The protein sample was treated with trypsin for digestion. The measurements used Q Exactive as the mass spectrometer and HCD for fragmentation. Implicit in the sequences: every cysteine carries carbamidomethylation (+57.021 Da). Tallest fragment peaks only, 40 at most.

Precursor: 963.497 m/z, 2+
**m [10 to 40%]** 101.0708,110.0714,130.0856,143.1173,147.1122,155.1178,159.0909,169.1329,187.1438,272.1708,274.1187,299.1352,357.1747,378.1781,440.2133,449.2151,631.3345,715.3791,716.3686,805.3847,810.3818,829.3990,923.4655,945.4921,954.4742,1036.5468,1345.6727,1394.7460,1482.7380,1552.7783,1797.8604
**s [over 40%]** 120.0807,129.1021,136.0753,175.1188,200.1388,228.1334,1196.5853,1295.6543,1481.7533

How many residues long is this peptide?
17 residues long.

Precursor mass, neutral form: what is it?
Applying (m/z − 1.00728) × 2 yields 1924.979 Da.

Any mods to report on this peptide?
No, none.

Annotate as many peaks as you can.
120.08 imm. F; 136.08 imm. Y; 175.12 y_1+; 200.14 int. LN-CO; 228.13 int. LN; 272.17 y_2+; 274.12 int. CL; 357.17 b_4-NH3+; 631.33 b_7+; 810.38 y_6+; 923.47 y_7+; 954.47 precursor-H2O++; 1036.55 y_8+; 1196.59 y_9+; 1295.65 y_10+; 1394.75 y_11+; 1481.75 y_12+; 1552.78 y_13+; 1797.86 y_16+

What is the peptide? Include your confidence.
KSGTASVVCLLNNFYPR
How sure: almost certain

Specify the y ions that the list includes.
y1, y2, y6, y7, y8, y9, y10, y11, y12, y13 and y16.